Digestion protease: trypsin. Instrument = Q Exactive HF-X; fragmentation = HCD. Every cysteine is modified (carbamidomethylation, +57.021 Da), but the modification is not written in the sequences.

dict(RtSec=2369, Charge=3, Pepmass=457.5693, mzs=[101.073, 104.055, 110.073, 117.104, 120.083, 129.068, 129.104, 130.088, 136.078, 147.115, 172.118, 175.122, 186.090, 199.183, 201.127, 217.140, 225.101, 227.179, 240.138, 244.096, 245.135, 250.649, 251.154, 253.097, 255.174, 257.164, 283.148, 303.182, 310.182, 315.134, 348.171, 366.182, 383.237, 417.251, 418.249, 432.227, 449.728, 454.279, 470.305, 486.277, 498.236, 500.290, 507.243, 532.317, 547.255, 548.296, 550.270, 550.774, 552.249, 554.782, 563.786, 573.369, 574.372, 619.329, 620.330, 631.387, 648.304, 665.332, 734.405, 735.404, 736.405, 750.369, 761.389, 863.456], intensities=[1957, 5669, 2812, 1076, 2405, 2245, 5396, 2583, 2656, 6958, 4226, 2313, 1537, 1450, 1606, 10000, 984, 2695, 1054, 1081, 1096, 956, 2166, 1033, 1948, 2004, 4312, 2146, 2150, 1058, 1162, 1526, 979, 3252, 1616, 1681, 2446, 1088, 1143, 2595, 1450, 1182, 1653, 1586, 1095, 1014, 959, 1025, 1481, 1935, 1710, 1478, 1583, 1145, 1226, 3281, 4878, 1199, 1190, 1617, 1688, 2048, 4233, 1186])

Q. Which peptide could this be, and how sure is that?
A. MILN(+0.98)HLTDEQR, probability 99%

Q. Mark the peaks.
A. 175.122 (y1), 303.182 (y2), 432.227 (y3), 547.255 (y4), 648.304 (y5), 761.389 (y6), 449.728 (y7++), 507.243 (y8++), 563.786 (y9++), 620.330 (y10++), 245.135 (b2), 498.236 (y8-H2O++), 554.782 (y9-H2O++), 217.140 (a2), 366.182 (internal LN(+0.98)H), 101.073 (imm Q), 104.055 (imm M), 110.073 (imm H)

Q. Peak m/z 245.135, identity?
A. m/z 245.135, ion b2, the first 2 residues (MI), charge 1+.